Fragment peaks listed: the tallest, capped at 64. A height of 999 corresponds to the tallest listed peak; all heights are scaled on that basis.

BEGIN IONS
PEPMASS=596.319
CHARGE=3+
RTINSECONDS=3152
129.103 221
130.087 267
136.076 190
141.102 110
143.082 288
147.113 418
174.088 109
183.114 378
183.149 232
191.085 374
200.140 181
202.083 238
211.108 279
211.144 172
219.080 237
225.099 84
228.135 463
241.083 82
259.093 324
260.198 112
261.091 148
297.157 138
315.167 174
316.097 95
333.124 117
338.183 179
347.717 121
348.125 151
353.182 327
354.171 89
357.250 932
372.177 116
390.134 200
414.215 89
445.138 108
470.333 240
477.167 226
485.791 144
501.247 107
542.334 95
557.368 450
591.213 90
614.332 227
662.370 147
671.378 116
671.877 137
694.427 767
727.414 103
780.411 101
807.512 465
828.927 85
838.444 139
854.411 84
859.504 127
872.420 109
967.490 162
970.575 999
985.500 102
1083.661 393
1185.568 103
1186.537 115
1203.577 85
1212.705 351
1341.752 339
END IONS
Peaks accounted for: {"129.10": "y1-H2O", "130.09": "y1-NH3", "136.08": "immonium Y", "147.11": "y1", "174.09": "int NS-CO", "183.15": "int LP-CO", "191.09": "int SM-CO", "200.14": "a2", "202.08": "int NS", "211.11": "b2-NH3", "211.14": "int LP", "219.08": "int SM", "225.10": "int HS", "228.14": "b2", "241.08": "int EE-H2O", "259.09": "int EE", "260.20": "y2", "261.09": "int ME", "297.16": "b3-H2O", "315.17": "b3", "333.12": "int NSM", "338.18": "int LHS", "347.72": "y6^2", "348.13": "int SME", "357.25": "y3", "372.18": "int EEI", "390.13": "int MEE", "414.22": "int YLH", "470.33": "y4", "477.17": "int SMEE", "485.79": "y8^2", "501.25": "int YLHS", "542.33": "y9^2", "557.37": "y5", "662.37": "y11-H2O^2", "671.38": "y11^2", "671.88": "y11^2 isotope", "694.43": "y6", "780.41": "y13^2", "807.51": "y7", "828.93": "y14-NH3^2", "970.58": "y8", "1083.66": "y9", "1212.71": "y10", "1341.75": "y11"}
ID: INSMEEIYLHSLPIK (confidence 0.99)
Calculated mass: 1785.9335 Da; Intensity explained: 80%; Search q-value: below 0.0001; From protein: Small ribosomal subunit protein uS5 (FUG_LOCUS289739, A0A2H3FY04); Residues: 54-68; Measured neutral mass: 1785.935 Da; Order taken from the database: I1-N2

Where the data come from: Sample species: Fusarium graminearum. Experimental condition: extract: stress granule-enriched fraction. Proteins were digested with trypsin. What were the spectra measured on? Q Exactive.